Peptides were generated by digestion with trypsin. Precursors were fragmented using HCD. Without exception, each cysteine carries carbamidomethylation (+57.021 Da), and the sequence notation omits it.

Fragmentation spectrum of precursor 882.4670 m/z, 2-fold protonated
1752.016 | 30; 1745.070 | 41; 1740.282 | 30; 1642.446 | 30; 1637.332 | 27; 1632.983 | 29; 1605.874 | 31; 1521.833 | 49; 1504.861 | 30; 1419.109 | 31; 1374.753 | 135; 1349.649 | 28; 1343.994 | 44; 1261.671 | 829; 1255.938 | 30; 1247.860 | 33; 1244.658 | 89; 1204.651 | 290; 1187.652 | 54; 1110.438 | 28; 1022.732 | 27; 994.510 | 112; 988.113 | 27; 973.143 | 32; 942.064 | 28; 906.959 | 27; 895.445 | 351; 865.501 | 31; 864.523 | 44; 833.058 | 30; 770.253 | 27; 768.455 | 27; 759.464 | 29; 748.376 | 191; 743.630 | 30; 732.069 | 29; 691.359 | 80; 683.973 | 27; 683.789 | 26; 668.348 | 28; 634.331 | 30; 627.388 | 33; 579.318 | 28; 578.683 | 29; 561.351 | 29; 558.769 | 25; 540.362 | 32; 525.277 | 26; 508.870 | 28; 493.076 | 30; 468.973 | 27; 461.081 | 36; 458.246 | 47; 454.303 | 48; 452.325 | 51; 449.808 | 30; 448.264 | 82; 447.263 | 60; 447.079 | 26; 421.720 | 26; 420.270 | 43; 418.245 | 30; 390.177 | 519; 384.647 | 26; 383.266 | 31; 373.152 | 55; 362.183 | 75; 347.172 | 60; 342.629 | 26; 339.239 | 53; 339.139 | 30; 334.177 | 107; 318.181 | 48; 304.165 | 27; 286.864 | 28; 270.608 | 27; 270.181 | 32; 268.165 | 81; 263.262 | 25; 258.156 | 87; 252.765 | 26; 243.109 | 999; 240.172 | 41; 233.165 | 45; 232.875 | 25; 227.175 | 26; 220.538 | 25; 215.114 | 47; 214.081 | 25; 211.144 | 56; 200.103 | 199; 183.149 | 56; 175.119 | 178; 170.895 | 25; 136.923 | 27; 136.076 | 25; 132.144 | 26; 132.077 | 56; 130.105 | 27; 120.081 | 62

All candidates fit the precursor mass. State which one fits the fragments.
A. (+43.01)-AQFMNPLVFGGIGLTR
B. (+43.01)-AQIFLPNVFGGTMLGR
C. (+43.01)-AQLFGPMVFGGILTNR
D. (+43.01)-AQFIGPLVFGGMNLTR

D - (+43.01)-AQFIGPLVFGGMNLTR. Matched b and y ions per candidate: 5 for A, 6 for B, 5 for C and 12 for D.

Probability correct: 99%
Fragment assignments: 120.081 (immonium F), 175.119 (y1), 183.149 (internal PL-28), 211.144 (internal PL), 215.114 (a2), 243.109 (b2), 258.156 (y2-18), 268.165 (internal IGP), 304.165 (internal VFG), 318.181 (internal FIG), 362.183 (a3), 373.152 (b3-17), 390.177 (b3), 634.331 (y5), 691.359 (y6), 748.376 (y7), 895.445 (y8), 994.510 (y9), 1204.651 (y11), 1261.671 (y12), 1374.753 (y13), 1521.833 (y14)